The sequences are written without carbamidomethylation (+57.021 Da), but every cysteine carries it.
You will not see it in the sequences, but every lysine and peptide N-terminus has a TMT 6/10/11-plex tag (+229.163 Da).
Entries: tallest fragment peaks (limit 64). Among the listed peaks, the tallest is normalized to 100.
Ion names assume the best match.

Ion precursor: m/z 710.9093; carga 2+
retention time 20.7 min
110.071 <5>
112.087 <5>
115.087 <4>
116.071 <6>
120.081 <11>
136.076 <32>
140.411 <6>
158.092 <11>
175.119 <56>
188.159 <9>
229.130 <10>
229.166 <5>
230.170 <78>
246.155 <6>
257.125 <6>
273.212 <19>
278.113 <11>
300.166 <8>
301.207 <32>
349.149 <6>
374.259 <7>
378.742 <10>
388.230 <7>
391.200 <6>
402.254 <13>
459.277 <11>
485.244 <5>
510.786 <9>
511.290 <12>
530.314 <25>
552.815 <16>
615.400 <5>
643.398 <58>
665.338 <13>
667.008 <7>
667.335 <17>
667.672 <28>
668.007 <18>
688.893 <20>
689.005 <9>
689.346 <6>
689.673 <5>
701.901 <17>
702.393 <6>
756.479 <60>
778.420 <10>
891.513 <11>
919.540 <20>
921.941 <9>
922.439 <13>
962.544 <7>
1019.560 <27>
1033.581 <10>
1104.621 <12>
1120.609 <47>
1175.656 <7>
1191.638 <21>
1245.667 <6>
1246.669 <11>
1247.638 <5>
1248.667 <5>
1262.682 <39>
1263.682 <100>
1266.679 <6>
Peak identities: y1 at 175.119, y2 at 246.155, y4 at 388.230, y6 at 665.338, y7 at 778.420, y8 at 891.513, y9 at 962.544, y10 at 1019.560, y11 at 1120.609, b1 at 301.207, b2 at 402.254, b3 at 459.277, b4 at 530.314, b5 at 643.398, b6 at 756.479, b7 at 919.540, b8 at 1033.581, b9 at 1104.621, b10 at 1175.656, y1-NH3 at 158.092, y2-NH3 at 229.130, y3-NH3 at 300.166, y5-NH3 at 485.244, a1 at 273.212, a2 at 374.259, a5 at 615.400, parent-H2O²⁺ at 701.901, parent-NH3²⁺ at 702.393, int(NAA) at 257.125, int(YN) at 278.113, int(YNA) at 349.149, int(LYN) at 391.200, Imm-R-NH3 at 112.087, Imm-Y at 136.076, whole tag at 230.170
Candidate: ATGALLYNAAAR (confidence 0.99)
Modifications: only the fixed ones | Elemental formula: C60[13C]4H106N17[15N]O18 | Calculated mass: 1419.8037 Da | Mass error: +0.2 ppm | Matched intensity: 61% | Bond coverage: 11 of 11 | Order not fixed by the main ion series: none

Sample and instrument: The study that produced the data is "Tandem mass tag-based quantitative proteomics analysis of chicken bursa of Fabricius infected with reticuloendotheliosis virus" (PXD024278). The biological source of the sample is Gallus gallus. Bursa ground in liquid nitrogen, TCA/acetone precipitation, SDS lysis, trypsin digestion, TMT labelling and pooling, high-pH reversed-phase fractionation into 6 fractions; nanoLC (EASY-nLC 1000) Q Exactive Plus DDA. Recorded for this sample: strain: specific-pathogen-free chicken; material: bursa of Fabricius; fraction: 8. Cleavage enzyme: trypsin. The fragmentation method was HCD, and the measurements were made on Q Exactive Plus.